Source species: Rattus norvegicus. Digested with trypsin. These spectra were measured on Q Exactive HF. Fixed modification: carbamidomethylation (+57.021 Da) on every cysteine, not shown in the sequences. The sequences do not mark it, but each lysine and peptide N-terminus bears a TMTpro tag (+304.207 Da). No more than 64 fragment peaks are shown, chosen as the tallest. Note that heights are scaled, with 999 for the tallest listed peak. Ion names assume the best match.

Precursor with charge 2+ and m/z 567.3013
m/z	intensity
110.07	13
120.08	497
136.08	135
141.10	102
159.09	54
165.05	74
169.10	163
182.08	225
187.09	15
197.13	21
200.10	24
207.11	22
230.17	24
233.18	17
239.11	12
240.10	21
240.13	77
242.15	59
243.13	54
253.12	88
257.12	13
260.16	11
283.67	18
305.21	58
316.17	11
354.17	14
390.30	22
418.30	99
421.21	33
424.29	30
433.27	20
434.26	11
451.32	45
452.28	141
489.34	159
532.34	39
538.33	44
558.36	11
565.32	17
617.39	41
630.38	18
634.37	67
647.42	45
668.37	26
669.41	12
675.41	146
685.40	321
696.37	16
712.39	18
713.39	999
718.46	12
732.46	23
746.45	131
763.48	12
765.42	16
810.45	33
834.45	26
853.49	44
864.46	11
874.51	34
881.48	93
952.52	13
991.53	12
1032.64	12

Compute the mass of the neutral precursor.
Taking the proton mass 1.00728 off the m/z and then multiplying by 2 gives 1132.588 Da.

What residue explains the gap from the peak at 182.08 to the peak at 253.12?
Gap: 71.04 | Match: alanine (A) | Residue mass: 71.04

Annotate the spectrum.
mz,ion
120.08,immonium F
136.08,immonium Y
141.10,int(PA-CO)
169.10,int(PA)
182.08,y1
240.13,int(PAA)
253.12,y2
305.21,whole tag
316.17,int(FPA)
421.21,y4
424.29,a1
452.28,b1
538.33,a2
685.40,a3
696.37,b3-NH3
713.39,b3
810.45,b4
853.49,a5
864.46,b5-NH3
881.48,b5
952.52,b6

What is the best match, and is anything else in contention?
FNFPAAY
ID confidence: 90%